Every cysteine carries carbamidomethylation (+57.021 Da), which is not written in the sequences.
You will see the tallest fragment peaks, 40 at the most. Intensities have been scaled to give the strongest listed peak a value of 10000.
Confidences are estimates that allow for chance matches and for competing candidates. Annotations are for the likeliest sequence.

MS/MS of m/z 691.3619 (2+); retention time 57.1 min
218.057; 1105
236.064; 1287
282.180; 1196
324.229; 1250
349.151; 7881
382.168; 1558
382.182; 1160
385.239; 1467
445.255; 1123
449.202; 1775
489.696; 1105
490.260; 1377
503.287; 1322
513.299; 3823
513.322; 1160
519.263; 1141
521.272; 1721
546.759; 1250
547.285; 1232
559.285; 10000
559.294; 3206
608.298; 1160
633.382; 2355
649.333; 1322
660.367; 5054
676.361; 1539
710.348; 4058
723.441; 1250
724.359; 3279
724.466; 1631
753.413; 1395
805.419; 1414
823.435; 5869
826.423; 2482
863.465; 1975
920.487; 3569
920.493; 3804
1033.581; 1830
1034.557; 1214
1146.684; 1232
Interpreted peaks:
  349.151 y3+
  559.294 y5+
  385.239 b4+
  513.299 b6+
  660.367 b7+
  823.435 b8+
  920.487 b9+
  1033.581 b10+
  218.057 y2-H2O+
  805.419 b8-H2O+
  324.229 int(PIL)
  521.272 int(FYPI)
ID: AVLTGAFYPILCG
Confidence: confident
Molecular formula: C65H100N14O17S
Theoretical neutral mass: 1380.7112 Da
Error: -1.4 ppm
Bonds covered: 6 of 12
Source protein: Elongation factor G (fusA, B8H414)
Organism: Caulobacter vibrioides
Specificity: one end was not made by the enzyme

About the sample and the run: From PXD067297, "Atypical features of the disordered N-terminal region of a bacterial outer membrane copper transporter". The analysed material came from Caulobacter vibrioides NA1000. The sample: strain: NA1000; medium: PYE. Protease: trypsin. Instrument: timsTOF Pro.